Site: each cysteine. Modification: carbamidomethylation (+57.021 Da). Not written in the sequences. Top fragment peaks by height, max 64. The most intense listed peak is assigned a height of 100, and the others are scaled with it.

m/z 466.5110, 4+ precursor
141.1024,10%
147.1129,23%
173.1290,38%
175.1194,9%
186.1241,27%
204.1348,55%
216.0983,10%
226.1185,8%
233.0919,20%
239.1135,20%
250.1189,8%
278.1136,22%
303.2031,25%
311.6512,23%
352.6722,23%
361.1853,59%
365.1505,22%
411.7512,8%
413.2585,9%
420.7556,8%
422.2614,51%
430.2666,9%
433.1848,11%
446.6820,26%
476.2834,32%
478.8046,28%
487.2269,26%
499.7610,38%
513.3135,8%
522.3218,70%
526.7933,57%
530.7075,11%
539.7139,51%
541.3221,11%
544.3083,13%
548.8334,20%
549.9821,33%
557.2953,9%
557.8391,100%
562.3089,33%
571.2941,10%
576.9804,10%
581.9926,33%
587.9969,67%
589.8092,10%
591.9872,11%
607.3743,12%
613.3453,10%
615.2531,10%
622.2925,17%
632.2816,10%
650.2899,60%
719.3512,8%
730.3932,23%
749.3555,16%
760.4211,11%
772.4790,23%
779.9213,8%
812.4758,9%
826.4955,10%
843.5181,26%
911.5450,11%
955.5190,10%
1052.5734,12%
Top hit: TNDRYVASLAARNKVGK [0.99]
PTMs: none
Calculated monoisotopic mass: 1862.0122 Da
Mass error: +1.4 ppm
Intensity explained: 48%
Cleavages seen: 12 of 16
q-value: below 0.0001
From protein: Interleukin-6 receptor subunit beta (Il6st, Q00560)
Position in protein: 390-406
Order not fixed by the main ion series: D3-R4, A11-K14
Interpreted peaks: y1 at 147.1129 | y2-H2O at 186.1241 | y2 at 204.1348 | b2 at 216.0983 | y3 at 303.2031 | y8++ at 422.2614 | y9++ at 478.8046 | b4 at 487.2269 | y10-H2O++ at 513.3135 | y10++ at 522.3218 | y11-H2O++ at 548.8334 | y15+++ at 549.9821 | y11++ at 557.8391 | y16+++ at 587.9969 | y12++ at 607.3743 | a5 at 622.2925 | b5-H2O at 632.2816 | b5 at 650.2899 | b6 at 749.3555 | y7 at 772.4790 | y8-NH3 at 826.4955 | y8 at 843.5181

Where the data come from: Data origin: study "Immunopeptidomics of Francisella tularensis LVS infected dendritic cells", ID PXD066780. Digestion: none; peptides measured without protease treatment. Source instrument: Q Exactive.